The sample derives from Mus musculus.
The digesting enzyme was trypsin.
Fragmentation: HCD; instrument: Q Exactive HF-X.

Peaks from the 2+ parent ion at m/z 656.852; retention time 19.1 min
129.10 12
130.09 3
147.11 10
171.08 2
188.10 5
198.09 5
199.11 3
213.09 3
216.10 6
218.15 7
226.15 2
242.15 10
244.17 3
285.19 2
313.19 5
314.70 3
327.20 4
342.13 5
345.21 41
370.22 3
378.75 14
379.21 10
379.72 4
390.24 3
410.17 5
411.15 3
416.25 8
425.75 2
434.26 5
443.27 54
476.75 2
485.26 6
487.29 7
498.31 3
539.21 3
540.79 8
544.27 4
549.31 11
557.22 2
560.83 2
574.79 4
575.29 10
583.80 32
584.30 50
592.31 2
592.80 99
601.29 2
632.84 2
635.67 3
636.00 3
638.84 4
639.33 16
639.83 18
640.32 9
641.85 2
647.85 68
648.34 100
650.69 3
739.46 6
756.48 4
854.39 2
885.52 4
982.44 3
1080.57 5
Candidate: QSPDEPLRSRK (0.99)
Modified residues: none
Theoretical neutral mass: 1311.6895 Da
Matched intensity: 53%
Cleavages seen: 5 of 10
From protein: TAR DNA-binding protein 43 (Tardbp, Q921F2)
Residues: 182-192
Species: Mus musculus
Neutral mass: 1311.689 Da
Assignments:
129.10 12 y1-18
130.09 3 y1-17
147.11 10 y1
171.08 2 ?
188.10 5 a2
198.09 5 b2-18
199.11 3 ?
213.09 3 int. PD
216.10 6 b2
218.15 7 ?
226.15 2 ?
242.15 10 ?
244.17 3 ?
285.19 2 ?
313.19 5 ?
314.70 3 ?
327.20 4 ?
342.13 5 int. PDE
345.21 41 ?
370.22 3 ?
378.75 14 y6^2
379.21 10 ?
379.72 4 ?
390.24 3 y3
410.17 5 b4-18
411.15 3 b4-17
416.25 8 ?
425.75 2 ?
434.26 5 y7-18^2
443.27 54 y7^2
476.75 2 ?
485.26 6 ?
487.29 7 ?
498.31 3 ?
539.21 3 b5-18
540.79 8 y9-17^2
544.27 4 ?
549.31 11 y9^2
557.22 2 b5
560.83 2 ?
574.79 4 b10-18^2
575.29 10 b10-17^2
583.80 32 b10^2
584.30 50 ?
592.31 2 ?
592.80 99 ?
601.29 2 ?
632.84 2 ?
635.67 3 ?
636.00 3 ?
638.84 4 ?
639.33 16 ?
639.83 18 ?
640.32 9 ?
641.85 2 ?
647.85 68 precursor-18^2
648.34 100 precursor-17^2
650.69 3 ?
739.46 6 y6-17
756.48 4 y6
854.39 2 ?
885.52 4 y7
982.44 3 ?
1080.57 5 y9-17